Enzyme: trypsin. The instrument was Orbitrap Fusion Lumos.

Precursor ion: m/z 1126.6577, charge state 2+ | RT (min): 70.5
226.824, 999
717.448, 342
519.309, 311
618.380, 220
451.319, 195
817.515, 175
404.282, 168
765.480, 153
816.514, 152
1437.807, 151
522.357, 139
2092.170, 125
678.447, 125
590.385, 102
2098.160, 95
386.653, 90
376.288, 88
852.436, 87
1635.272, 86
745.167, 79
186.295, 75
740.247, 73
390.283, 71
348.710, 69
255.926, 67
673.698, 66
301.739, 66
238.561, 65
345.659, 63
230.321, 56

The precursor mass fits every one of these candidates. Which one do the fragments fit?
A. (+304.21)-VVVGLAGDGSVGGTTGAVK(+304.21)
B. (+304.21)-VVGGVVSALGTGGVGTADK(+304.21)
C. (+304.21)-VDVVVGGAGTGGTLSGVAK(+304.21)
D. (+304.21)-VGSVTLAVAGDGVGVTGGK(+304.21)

Select C ((+304.21)-VDVVVGGAGTGGTLSGVAK(+304.21)).

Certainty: 99%
Marked peaks: 376.29 a1; 404.28 b1; 451.32 y1; 519.31 b2; 522.36 y2; 590.39 a3; 618.38 b3; 678.45 y4; 717.45 b4; 765.48 y5; 816.51 b5